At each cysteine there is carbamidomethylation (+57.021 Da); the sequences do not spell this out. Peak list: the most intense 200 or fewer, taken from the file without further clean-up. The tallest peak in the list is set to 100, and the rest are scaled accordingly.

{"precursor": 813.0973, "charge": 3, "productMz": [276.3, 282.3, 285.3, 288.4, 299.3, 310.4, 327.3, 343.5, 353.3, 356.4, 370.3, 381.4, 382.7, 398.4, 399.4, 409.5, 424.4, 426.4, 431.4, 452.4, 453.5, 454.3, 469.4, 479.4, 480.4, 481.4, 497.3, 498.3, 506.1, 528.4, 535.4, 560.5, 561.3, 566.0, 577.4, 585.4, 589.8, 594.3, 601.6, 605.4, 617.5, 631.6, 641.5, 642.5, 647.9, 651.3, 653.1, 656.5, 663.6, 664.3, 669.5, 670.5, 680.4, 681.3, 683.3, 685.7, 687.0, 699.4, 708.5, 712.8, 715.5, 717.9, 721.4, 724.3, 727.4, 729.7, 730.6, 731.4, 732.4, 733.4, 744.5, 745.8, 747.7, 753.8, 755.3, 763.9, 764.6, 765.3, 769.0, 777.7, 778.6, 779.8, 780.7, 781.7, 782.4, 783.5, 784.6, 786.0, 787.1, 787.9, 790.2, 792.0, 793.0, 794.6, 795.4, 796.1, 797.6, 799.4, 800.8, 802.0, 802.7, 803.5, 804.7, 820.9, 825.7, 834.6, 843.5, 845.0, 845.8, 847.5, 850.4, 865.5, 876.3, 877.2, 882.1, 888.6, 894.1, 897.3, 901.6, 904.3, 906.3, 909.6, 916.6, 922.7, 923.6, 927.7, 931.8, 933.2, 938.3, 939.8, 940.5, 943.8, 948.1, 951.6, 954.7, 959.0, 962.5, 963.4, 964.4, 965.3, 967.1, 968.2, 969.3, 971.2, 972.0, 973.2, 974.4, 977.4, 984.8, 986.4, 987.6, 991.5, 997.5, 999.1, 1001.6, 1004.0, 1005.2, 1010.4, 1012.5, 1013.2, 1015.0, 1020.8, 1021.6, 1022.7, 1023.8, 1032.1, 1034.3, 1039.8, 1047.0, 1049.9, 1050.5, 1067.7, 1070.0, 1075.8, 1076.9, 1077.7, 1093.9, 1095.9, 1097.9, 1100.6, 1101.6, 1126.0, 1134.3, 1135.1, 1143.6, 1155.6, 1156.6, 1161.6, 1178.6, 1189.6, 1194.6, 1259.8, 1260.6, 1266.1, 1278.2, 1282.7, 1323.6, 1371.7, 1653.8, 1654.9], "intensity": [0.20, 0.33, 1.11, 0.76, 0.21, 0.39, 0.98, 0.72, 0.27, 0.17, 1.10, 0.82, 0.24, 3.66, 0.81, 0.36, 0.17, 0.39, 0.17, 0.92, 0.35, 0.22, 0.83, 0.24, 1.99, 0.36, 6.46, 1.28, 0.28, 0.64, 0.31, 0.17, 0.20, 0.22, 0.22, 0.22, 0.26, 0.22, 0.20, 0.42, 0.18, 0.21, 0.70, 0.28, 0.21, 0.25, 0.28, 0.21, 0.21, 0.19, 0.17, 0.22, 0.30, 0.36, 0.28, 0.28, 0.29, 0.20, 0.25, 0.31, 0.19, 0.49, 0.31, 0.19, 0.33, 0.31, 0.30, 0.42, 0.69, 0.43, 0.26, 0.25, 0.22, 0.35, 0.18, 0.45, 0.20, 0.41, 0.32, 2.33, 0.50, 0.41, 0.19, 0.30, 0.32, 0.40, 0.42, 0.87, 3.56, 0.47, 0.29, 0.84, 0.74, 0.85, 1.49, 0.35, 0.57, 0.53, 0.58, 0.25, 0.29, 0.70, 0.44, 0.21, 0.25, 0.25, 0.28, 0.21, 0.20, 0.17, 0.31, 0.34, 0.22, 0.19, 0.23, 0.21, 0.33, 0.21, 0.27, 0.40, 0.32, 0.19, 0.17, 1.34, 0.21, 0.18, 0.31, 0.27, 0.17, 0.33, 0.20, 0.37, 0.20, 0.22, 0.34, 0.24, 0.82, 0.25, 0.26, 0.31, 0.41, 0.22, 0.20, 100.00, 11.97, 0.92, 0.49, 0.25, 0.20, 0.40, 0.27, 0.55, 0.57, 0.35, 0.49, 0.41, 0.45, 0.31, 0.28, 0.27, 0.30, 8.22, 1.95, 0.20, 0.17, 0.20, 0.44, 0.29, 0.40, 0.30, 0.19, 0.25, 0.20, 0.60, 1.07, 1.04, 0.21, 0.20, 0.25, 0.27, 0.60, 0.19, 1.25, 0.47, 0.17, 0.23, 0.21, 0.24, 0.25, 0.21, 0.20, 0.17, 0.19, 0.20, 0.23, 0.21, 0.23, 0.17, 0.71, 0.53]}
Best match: AVNLVPGDICEISVGDKVPADIR - 60%; none of these - 40%
Annotation: 398.4 = b4+ | 399.4 = b4+ isotope | 497.3 = b5+ | 498.3 = b5+ isotope | 971.2 = y18++ | 1020.8 = y19++

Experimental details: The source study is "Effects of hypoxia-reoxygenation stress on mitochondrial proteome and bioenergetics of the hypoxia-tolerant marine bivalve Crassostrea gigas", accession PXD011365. The material is from Magallana gigas. Conditions of this sample: material: gill mitochondria; extract: phosphoprotein-enriched mitochondrial proteins. The proteins had been digested by trypsin. Low-resolution MS/MS; allow 0.5 m/z on fragment masses.